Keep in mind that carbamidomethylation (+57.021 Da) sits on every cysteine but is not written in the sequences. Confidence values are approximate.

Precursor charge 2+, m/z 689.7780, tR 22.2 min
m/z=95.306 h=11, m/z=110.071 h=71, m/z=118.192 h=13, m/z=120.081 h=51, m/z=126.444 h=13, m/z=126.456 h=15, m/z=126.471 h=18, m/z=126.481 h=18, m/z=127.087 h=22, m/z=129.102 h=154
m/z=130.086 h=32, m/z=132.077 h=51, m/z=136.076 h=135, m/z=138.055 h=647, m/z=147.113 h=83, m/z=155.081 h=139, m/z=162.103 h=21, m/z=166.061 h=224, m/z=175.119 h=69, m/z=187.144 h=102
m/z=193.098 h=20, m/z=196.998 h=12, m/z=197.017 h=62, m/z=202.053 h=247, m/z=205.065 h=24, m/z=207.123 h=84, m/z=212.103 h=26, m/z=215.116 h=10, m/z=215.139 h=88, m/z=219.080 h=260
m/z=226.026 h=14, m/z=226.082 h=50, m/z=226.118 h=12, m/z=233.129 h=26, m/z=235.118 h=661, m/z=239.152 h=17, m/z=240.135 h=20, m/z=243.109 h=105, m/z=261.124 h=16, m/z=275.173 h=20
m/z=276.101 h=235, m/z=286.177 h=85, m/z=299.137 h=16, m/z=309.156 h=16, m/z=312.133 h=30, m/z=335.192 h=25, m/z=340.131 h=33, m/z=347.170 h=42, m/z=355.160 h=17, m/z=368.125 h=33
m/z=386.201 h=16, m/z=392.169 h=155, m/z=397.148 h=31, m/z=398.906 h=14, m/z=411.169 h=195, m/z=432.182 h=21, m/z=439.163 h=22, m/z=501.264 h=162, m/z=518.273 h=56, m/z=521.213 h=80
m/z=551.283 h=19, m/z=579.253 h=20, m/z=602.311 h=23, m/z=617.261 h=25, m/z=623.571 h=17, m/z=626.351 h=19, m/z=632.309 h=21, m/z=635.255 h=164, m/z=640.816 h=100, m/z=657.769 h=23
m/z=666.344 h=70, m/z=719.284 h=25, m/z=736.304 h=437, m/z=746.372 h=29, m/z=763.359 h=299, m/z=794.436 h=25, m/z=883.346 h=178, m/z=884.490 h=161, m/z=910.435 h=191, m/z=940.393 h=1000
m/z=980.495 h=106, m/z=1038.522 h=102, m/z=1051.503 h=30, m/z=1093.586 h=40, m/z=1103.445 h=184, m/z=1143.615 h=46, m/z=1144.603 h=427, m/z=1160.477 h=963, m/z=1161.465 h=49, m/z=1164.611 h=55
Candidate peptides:
#1 AM[+15.9949]GYGFTNEGCR [99%]
Modifications: oxidation on M2 | Elemental formula: C56H83N17O20S2 | Precursor error: -2.0 ppm | Cleavages seen: 8 of 11 | Measured neutral mass: 1377.541 Da
Assignments: 120.081 -> imm. F, 136.076 -> imm. Y, 155.081 -> b2-CH4SO, 175.119 -> y1, 212.103 -> b3-CH4SO, 219.080 -> b2, 276.101 -> b3, 368.125 -> internal M[+15.9949]GY, 392.169 -> y3, 411.169 -> a4, 439.163 -> b4, 521.213 -> y4, 579.253 -> b6-CH4SO, 635.255 -> y5, 719.284 -> y6-NH3, 736.304 -> y6, 940.393 -> y8, 1160.477 -> y10
Apparently also in the isolation window: TLALGEKPAYTSK/2 at m/z 689.88, with 147.113 -> y1, 215.139 -> b2, 286.177 -> b3, 335.192 -> y3, 666.344 -> y6, 794.436 -> y7, 1093.586 -> y10

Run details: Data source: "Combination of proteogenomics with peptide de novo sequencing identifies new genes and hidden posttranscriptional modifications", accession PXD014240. The sample was obtained from Sordaria macrospora. The sample: strain: R19027 (wild type); genotype: wild type; genome: PRJNA391581; material: mycelium; time: 7 days; medium: BMM liquid medium; method: trypsin digestion, pH 8. Cleavage enzyme: trypsin.